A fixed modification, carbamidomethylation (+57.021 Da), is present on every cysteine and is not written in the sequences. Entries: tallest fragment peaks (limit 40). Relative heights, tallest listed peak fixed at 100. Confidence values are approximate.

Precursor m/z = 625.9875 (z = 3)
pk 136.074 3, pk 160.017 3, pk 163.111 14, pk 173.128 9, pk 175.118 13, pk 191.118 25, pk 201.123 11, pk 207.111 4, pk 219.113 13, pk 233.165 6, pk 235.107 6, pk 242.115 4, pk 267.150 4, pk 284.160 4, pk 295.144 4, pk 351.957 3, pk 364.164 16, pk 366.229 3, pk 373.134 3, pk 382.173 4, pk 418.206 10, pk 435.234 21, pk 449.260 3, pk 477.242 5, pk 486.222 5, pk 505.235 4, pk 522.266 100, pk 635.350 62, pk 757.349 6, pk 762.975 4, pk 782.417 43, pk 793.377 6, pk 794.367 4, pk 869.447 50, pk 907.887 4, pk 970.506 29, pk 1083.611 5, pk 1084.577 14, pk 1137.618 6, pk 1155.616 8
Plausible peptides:
1) FADSSTIALTSFISPYR, secure, 99%
Modifications: none; Chemical formula: C86H130N20O27; Calculated monoisotopic mass: 1874.9414 Da; Intensity explained: 76%; From protein: Adenylyl-sulfate kinase (SMACR_08456, A0A8S8ZC33); Protein's organism: Sordaria macrospora
Peak labels:
pk 136.074 3 (imm Y), pk 160.017 3 (none), pk 163.111 14 (none), pk 173.128 9 (internal IS-CO), pk 175.118 13 (y1), pk 191.118 25 (a2), pk 201.123 11 (internal IS), pk 207.111 4 (internal SF-CO), pk 219.113 13 (b2), pk 233.165 6 (none), pk 235.107 6 (internal SF), pk 242.115 4 (none), pk 267.150 4 (none), pk 284.160 4 (none), pk 295.144 4 (none), pk 351.957 3 (none), pk 364.164 16 (none), pk 366.229 3 (none), pk 373.134 3 (none), pk 382.173 4 (none), pk 418.206 10 (y3-NH3), pk 435.234 21 (y3), pk 449.260 3 (none), pk 477.242 5 (y8-NH3++), pk 486.222 5 (none), pk 505.235 4 (y4-NH3), pk 522.266 100 (y4), pk 635.350 62 (y5), pk 757.349 6 (none), pk 762.975 4 (none), pk 782.417 43 (y6), pk 793.377 6 (b8), pk 794.367 4 (none), pk 869.447 50 (y7), pk 907.887 4 (none), pk 970.506 29 (y8), pk 1083.611 5 (none), pk 1084.577 14 (none), pk 1137.618 6 (none), pk 1155.616 8 (none)

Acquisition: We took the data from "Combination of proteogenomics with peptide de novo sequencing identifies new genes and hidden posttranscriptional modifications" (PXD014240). The origin of the sample is Sordaria macrospora. Experimental condition: strain: R19027 (wild type); genotype: wild type; genome: PRJNA391581; material: mycelium; time: 7 days; medium: BMM liquid medium; method: trypsin digestion, pH 8. Proteolysis: trypsin.